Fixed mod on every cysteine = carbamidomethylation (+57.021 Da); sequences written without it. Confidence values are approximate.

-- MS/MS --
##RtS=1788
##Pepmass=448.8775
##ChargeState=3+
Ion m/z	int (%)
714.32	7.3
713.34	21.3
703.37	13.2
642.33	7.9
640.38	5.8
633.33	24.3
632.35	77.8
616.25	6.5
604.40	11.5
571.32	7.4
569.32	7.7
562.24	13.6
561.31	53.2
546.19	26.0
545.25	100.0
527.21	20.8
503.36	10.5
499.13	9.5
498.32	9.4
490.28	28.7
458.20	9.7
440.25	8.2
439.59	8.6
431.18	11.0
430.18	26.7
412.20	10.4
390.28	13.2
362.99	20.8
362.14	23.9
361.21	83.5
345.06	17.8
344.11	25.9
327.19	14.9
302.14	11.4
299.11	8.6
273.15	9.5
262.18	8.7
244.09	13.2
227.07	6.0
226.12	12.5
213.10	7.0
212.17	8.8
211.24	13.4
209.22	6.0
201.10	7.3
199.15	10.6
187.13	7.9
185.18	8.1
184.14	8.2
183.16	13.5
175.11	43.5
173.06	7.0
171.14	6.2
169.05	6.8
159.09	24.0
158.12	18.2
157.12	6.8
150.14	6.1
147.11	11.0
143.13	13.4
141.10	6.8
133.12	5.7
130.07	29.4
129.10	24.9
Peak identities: 175.11 is y(1), 361.21 is y(2), 490.28 is y(3), 561.31 is y(4), 632.35 is y(5), 703.37 is y(6), 458.20 is y(8) 2+, 244.09 is b(2), 430.18 is b(4), 545.25 is b(5), 642.33 is b(6), 713.34 is b(7), 157.12 is y(1)-H2O, 158.12 is y(1)-NH3, 226.12 is b(2)-H2O, 412.20 is b(4)-H2O, 527.21 is b(5)-H2O, 273.15 is a(3) or b(5) 2+, 159.09 is W immonium, 362.14 is y(2) iso1, 546.19 is b(5) iso1, 562.24 is y(4) iso1, 633.33 is y(5) iso1, 714.32 is b(7) iso1
Top candidate: DKGEDPAAAEWR 99%
Modifications: none
Molecular formula: C57H85N17O21
Theoretical neutral mass: 1343.6106 Da
Mass error: +0.1 ppm
Bond coverage: 9 of 11
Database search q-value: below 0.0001
From protein: Methionine synthase (metH, A0QZX6)
Protein's organism: Mycolicibacterium smegmatis

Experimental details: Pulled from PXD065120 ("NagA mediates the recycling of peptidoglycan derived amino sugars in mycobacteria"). The sample was sourced from Mycolicibacterium smegmatis. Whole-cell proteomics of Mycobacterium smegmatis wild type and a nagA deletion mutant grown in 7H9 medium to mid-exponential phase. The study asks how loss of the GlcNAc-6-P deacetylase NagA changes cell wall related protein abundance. Proteins were digested with trypsin. The spectra were recorded on Orbitrap Fusion. The fragment scans are low resolution (about ±0.5 m/z).